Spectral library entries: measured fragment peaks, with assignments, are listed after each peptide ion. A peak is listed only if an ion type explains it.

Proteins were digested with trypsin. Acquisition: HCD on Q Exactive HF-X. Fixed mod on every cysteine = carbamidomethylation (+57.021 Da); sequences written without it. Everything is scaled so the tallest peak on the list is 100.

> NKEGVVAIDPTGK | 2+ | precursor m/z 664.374
129.104 <58> y1-H2O
130.088 <4> y1-NH3
147.114 <13> y1
171.115 <4> internal VA
204.137 <15> y2
225.138 <5> b2-H2O
226.122 <32> b2-NH3
243.149 <33> b2
268.131 <5> internal EGV-H2O
286.143 <4> internal EGV
300.161 <4> internal AID
305.186 <5> y3
354.182 <13> b3-H2O
355.167 <6> b3-NH3
372.193 <24> b3
384.230 <9> y4-H2O
402.240 <100> y4
414.239 <4> internal KEGV
500.289 <4> a5
510.274 <5> b5-H2O
511.260 <3> b5-NH3
517.270 <21> y5
528.285 <17> b5
607.356 <9> y12^2
612.345 <9> y6-H2O
627.354 <9> b6
630.359 <10> y6
655.864 <16> parent-NH3^2
698.390 <4> b7
701.392 <25> y7
800.461 <39> y8
811.472 <6> b8
899.529 <7> y9
926.503 <20> b9
956.554 <41> y10
1067.580 <5> y11-H2O
1085.597 <44> y11
Est. probability: 0.99

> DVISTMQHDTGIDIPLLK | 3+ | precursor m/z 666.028
110.073 <4> imm H
129.104 <10> y1-H2O
130.088 <5> y1-NH3
147.115 <13> y1
173.131 <8> internal IS-CO
187.110 <100> a2
199.183 <5> internal LL-CO
201.126 <10> internal IS
211.147 <7> internal IP
215.106 <47> b2
227.179 <5> internal LL
260.200 <10> y2
324.233 <4> internal IPL
328.191 <7> b3
470.340 <39> y4
583.428 <15> y5
611.354 <7> y11^2
698.458 <8> y6
740.904 <5> y13^2
791.430 <10> y14^2
825.943 <5> y15-H2O^2
834.948 <33> y15^2
868.556 <5> y8
891.490 <22> y16^2
969.618 <6> y9
1084.647 <6> y10
1221.699 <7> y11
Est. probability: 0.99

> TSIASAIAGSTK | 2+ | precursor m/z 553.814
129.104 <100> y1-H2O
130.088 <15> y1-NH3
147.115 <29> y1
161.094 <27> a2
171.079 <9> b2-H2O
189.090 <44> b2
272.163 <10> internal SIA
284.164 <49> b3-H2O
302.175 <17> b3
392.219 <21> y4
463.257 <32> y5
576.344 <22> y6
647.383 <24> y7
734.414 <77> y8
787.443 <9> y9-H2O
805.452 <99> y9
918.537 <28> y10
Est. probability: 0.99

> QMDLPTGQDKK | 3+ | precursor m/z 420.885
101.073 <7> a1
129.104 <100> y1-H2O
130.088 <26> y1-NH3
147.115 <50> y1
243.083 <10> b2-NH3
275.212 <27> y2
357.127 <19> b3-H2O
358.110 <13> b3-NH3
378.208 <9> y7-H2O^2
387.217 <55> y7^2
470.213 <35> b4-H2O
488.223 <9> b4
499.223 <10> internal PTGQD
575.321 <35> y5
676.372 <27> y6
773.427 <20> y7
Est. probability: 0.99

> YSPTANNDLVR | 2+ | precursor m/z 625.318
136.078 <20> imm Y
171.115 <12> internal PT-CO
173.094 <2> internal TA
175.121 <10> y1
181.100 <4> internal PT-H2O
185.167 <21> internal LV-CO
199.110 <14> internal PT
201.126 <3> internal DL-CO
213.163 <19> internal LV
223.111 <22> a2
229.121 <3> internal DL
251.106 <10> b2
252.137 <4> internal PTA-H2O
257.164 <3> y2-NH3
270.148 <2> internal PTA
274.191 <2> y2
357.181 <2> internal SPTA
387.276 <7> y3
451.743 <2> y8^2
491.265 <5> y9-H2O^2
491.759 <7> y9-NH3^2
500.271 <100> y9^2
502.305 <4> y4
543.785 <6> y10^2
616.314 <26> parent-H2O^2
801.432 <31> y7
884.469 <2> y8-H2O
902.481 <26> y8
999.533 <27> y9
1086.560 <3> y10
Est. probability: 0.99